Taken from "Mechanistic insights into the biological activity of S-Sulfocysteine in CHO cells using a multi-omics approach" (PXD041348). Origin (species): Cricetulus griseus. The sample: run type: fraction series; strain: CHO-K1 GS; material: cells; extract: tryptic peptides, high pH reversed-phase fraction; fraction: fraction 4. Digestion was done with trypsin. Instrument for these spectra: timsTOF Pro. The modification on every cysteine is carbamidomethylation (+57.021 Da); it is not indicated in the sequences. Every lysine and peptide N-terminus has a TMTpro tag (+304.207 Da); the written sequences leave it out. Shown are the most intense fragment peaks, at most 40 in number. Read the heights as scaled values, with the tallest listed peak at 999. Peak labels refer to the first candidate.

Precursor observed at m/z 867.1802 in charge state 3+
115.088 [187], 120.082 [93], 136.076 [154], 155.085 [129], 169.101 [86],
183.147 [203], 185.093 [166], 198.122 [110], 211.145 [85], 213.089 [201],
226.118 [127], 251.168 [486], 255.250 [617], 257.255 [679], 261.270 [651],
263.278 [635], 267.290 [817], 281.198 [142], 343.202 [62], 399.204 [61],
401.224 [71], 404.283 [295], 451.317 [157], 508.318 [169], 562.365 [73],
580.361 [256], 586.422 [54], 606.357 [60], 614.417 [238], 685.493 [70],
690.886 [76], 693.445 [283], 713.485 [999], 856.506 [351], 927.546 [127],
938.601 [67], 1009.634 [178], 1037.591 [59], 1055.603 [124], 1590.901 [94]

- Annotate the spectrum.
  imm Y at 136.076, b1 at 404.283, y1 at 451.317, y2 at 580.361, a3 at 586.422, internal-PLVPQA at 606.357, b3 at 614.417, a4 at 685.493, y9(2+) at 690.886, y3 at 693.445, b4 at 713.485, y4 at 856.506, y5 at 927.546, b6 at 938.601, b7 at 1009.634, y6-H2O at 1037.591, y6 at 1055.603, y11 at 1590.901

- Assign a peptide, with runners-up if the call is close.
  VPLVPQAPLPDIQAYLEK - 99%

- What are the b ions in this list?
  b1, b3, b4, b6 and b7.

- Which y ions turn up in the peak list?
  y1, y2, y3, y4, y5, y6, y9 and y11.

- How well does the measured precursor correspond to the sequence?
  -3.6 ppm, based on a calculated m/z of 867.1833.